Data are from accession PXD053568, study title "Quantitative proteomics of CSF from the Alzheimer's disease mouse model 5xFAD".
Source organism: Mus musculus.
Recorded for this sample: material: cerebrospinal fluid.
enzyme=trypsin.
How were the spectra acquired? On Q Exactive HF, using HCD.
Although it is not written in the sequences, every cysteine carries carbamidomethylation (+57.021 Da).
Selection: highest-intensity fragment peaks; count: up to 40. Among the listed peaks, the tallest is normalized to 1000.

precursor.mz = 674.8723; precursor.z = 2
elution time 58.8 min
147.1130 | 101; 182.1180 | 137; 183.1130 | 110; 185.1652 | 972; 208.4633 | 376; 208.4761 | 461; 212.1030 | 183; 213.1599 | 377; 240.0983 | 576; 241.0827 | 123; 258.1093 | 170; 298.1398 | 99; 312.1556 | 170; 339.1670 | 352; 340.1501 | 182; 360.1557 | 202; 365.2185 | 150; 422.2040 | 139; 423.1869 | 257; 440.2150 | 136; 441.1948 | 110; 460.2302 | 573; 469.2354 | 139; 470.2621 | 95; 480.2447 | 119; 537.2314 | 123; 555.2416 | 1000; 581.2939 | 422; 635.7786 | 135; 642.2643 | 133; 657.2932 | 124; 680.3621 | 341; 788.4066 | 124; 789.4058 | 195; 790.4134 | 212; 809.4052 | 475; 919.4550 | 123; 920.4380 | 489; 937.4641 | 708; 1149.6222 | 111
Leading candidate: AKLVQEVTDFAK (prob. 0.90)
Calculated monoisotopic mass: 1347.7398 Da; Intensity explained: 36%; Backbone bonds with an ion: 8 of 11; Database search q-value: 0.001; Protein: Albumin (Alb, P07724); Neutral mass: 1347.730 Da; Specificity: one end was not made by the enzyme
Identified fragments: 147.1130 -> y1, 365.2185 -> y3, 480.2447 -> y4, 581.2939 -> y5, 680.3621 -> y6, 809.4052 -> y7, 937.4641 -> y8, 469.2354 -> y8++, 1149.6222 -> y10, 919.4550 -> y8-H2O, 920.4380 -> y8-NH3, 460.2302 -> y8-H2O++, 183.1130 -> b2-NH3, 470.2621 -> internal LVQE